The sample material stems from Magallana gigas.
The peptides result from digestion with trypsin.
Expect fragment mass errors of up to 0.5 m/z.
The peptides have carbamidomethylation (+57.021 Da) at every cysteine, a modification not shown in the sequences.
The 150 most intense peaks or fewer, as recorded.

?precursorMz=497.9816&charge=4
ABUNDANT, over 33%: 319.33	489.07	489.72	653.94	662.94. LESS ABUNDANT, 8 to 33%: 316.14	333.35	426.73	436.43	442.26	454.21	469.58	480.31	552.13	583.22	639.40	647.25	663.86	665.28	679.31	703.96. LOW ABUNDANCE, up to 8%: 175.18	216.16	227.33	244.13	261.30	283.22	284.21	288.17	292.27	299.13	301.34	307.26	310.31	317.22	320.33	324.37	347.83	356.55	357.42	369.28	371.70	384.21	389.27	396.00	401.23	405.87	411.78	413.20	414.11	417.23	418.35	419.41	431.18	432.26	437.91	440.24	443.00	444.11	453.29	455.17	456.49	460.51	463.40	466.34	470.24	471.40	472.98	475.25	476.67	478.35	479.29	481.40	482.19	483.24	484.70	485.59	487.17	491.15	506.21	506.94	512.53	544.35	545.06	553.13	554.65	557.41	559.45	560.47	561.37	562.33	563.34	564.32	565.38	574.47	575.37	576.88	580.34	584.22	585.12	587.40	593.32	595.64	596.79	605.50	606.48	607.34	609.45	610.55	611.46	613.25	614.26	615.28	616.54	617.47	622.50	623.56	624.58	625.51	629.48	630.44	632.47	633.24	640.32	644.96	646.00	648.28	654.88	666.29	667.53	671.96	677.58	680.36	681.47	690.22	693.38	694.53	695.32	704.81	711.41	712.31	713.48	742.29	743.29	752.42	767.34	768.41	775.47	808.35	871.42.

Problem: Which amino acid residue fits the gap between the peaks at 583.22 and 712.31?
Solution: Gap 129.09: glutamate (E), residue mass 129.04.

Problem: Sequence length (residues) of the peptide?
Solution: The peptide is 15 residues long.

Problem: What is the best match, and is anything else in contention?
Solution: DWHLIPKEEEEEFCK
Probability correct: 99%

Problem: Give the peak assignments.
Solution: {"333.35": "b5++", "426.73": "b10+++", "442.26": "y10+++", "454.21": "y3+", "455.17": "y3+ M+1", "469.58": "b11+++", "552.13": "b4+", "553.13": "b4+ M+1", "583.22": "y4+", "584.22": "y4+ M+1", "639.40": "b10++", "647.25": "b5-H2O+", "648.28": "b5-H2O+ M+1", "653.94": "y10-H2O++", "662.94": "y10++", "665.28": "b5+", "666.29": "b5+ M+1", "703.96": "b11++", "712.31": "y5+", "713.48": "y5+ M+1"}

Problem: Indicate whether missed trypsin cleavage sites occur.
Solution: Yes: after K7 (1 in all).